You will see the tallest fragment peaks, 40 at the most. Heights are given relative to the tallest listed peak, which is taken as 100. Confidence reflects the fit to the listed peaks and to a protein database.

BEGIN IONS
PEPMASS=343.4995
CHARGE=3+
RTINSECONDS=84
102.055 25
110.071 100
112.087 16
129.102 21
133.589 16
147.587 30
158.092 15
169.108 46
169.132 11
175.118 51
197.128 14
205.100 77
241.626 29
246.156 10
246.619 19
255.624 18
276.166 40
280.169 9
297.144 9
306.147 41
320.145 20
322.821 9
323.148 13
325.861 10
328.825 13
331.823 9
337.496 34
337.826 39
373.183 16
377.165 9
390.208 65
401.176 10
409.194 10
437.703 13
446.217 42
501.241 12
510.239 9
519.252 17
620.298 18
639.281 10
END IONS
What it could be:
* HRDTENTR (confidence 99%)
Chemical formula: C39H65N17O16
Precursor mass error: -2.8 ppm
Cleavages seen: 7 of 7
Source protein: E3 ubiquitin-protein ligase ZFP91 (ZFP91, Q96JP5)
Position in protein: 162-169
Organism: Homo sapiens
Observed mass: 1027.477 Da
Fragment ions:
110.071 → Imm-H
205.100 → b3^2
390.208 → y3
175.118 → y1
446.217 → y7^2
276.166 → y2
337.826 → parent-NH3^3
337.496 → parent-H2O^3
147.587 → b2^2
102.055 → Imm-E
320.145 → b5^2
246.619 → b4-H2O^2
255.624 → b4^2
620.298 → y5
519.252 → y4
112.087 → Imm-R-NH3
373.183 → y3-NH3
158.092 → y1-NH3
437.703 → y7-NH3^2
501.241 → y4-H2O
639.281 → b5
409.194 → b3
510.239 → b4
377.165 → b6^2

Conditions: The sample originates from Homo sapiens. Experimental condition: material: cell line; strain: TYKNUCP. Digestion of the proteins employed trypsin. Peptides were fragmented with HCD.